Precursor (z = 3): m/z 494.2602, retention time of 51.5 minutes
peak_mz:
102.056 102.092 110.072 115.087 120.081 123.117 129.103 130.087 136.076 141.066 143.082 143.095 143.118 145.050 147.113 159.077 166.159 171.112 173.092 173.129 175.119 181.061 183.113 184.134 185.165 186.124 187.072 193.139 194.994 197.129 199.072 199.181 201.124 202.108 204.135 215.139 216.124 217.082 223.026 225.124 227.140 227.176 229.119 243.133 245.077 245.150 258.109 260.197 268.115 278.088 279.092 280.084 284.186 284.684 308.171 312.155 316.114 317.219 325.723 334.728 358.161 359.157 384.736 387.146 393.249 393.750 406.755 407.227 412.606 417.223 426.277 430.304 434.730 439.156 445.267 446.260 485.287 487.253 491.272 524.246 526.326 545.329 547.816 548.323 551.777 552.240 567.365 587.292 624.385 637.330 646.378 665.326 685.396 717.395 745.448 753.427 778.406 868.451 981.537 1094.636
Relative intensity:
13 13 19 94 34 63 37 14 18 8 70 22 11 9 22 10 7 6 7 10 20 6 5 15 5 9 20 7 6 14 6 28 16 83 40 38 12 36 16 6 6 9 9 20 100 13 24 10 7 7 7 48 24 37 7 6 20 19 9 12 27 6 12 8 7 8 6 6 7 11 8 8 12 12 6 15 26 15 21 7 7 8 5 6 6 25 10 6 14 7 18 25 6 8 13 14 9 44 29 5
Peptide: AADEIIDEGHIIGK
Confidence: confident
Molecular formula: C64H105N17O23
Calculated monoisotopic mass: 1479.7569 Da
Intensity explained: 36%
Backbone bonds with an ion: 12 of 13
Organism: Ectocarpus siliculosus
Ion assignments:
ion	m/z
y1	147.113
y2	204.135
y3	317.219
y4	430.304
y5	567.365
y5 2+	284.186
y6	624.385
y7	753.427
y8	868.451
y8 2+	434.730
y9	981.537
y9 2+	491.272
y10	1094.636
y10 2+	547.816
b2	143.082
b3	258.109
b4	387.146
y1-H2O	129.103
y1-NH3	130.087
y2-H2O	186.124
a2	115.087
a4	359.157
internal GHI	308.171
internal ADE	316.114
internal DEI	358.161
internal DEGH	439.156
immonium E	102.056
immonium H	110.072
y10 2+ 13C	548.323

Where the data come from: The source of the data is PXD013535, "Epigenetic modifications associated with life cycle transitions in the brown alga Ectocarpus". Organism: Ectocarpus siliculosus. Conditions of this sample: strain: Ec32; material: histones from isolated nuclei; extract: acid-extracted histones, SDS-PAGE gel band, protease digest. Protein cleavage by trypsin. Instrument used: Q Exactive HF-X. Fragmentation used: HCD.